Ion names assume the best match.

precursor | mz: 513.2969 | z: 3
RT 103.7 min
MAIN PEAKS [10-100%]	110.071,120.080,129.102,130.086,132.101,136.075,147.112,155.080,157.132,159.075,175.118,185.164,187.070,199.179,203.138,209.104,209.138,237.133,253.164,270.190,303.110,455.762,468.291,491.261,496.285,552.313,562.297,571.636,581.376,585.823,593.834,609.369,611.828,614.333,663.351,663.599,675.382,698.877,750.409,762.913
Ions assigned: 147.112 -> y1 +K; 491.261 -> y4 +C(cam)AL; 562.297 -> y5 +A; 675.382 -> y6 +L; 750.409 -> b7; 129.102 -> y1-H2O; 130.086 -> y1-NH3; 185.164 -> a2; 303.110 -> int(AC(cam)A); 110.071 -> H immonium
Putative peptide: LVAHSLELLAC(cam)ALK
Confidence in the match: probable, 90%
Close rivals: none close
Monoisotopic mass: 1536.8698 Da; Precursor error: -0.6 ppm; Share of listed intensity explained: 26%; Cleavages seen: 5 of 13; Neutral mass: 1536.869 Da

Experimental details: Sample conditions: organism: Homo sapiens; material: dental calculus (archaeological). For digestion, trypsin was used. Fragmentation by HCD; spectra measured on Q Exactive Plus.